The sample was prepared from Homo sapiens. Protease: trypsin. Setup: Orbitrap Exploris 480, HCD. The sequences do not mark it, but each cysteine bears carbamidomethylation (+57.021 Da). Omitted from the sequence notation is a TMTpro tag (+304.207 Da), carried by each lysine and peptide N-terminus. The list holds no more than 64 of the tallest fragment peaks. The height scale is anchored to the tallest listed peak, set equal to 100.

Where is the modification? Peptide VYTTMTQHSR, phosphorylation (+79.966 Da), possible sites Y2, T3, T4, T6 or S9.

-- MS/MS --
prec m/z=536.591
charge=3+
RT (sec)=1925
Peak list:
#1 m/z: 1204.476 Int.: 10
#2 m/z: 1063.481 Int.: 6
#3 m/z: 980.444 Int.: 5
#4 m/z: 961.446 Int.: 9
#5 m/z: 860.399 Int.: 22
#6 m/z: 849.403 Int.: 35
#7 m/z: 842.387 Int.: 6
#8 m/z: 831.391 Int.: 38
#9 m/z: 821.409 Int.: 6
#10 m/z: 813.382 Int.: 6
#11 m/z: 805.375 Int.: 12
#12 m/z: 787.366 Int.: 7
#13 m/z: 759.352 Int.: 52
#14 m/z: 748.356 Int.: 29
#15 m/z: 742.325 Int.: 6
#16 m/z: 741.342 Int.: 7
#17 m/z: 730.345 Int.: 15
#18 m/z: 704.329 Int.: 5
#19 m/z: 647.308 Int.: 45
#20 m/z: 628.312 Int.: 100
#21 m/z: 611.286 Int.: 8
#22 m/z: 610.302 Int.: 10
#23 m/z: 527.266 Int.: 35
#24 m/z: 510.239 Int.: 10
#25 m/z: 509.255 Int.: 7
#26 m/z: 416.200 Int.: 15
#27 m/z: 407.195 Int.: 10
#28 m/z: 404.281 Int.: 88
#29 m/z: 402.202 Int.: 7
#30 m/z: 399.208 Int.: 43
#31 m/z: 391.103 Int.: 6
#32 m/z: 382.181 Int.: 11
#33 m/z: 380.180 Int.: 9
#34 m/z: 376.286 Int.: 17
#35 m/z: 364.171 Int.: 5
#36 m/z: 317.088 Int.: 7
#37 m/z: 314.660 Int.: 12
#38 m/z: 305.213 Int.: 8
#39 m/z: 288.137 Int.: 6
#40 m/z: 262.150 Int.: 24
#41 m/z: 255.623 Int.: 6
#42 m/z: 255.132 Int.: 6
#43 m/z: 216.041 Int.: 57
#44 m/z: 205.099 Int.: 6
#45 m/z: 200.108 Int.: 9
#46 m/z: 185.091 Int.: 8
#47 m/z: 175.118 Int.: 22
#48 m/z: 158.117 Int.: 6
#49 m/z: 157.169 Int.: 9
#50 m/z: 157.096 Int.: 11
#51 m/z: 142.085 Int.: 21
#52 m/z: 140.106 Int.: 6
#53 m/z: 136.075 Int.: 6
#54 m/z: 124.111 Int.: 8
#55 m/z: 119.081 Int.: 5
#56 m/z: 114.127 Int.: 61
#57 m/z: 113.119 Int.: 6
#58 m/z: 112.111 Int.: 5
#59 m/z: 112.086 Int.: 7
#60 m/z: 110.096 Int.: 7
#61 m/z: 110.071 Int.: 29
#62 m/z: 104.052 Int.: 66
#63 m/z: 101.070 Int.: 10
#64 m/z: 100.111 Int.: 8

Putting the modification on Y2 matches b2 at 647.308 and y8 at 961.446; putting it on T3 does not. Modification at Y2 explains b2 at 647.308, b3 at 748.356 and y7 at 860.399; modification at T4 does not. The modification must be on Y2, not on T6, to fit y5 at 628.312, b2 at 647.308 and y6 at 759.352. The modification resides on Y2; written in full, VY[Phospho]TTMTQHSR.

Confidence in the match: secure
Peak labels:
y1	175.118
y2	262.150
y3	399.208
y3^2	200.108
y4	527.266
y5	628.312
y5^2	314.660
y6	759.352
y6^2	380.180
y7	860.399
y8	961.446
y9	1204.476
b1	404.281
b2	647.308
b3	748.356
b4	849.403
b5	980.444
y3-17	382.181
y4-18	509.255
y4-17	510.239
y4-18^2	255.132
y4-17^2	255.623
y5-18	610.302
y5-17	611.286
y6-18	741.342
y6-17	742.325
y7-18	842.387
b3-18	730.345
b4-18	831.391
b6-18	1063.481
a1	376.286
a4	821.409
imm. Q	101.070
imm. M	104.052
imm. H	110.071
imm. R-17	112.086
imm. Y	136.075
imm. Y(ph)	216.041
tag ion	305.213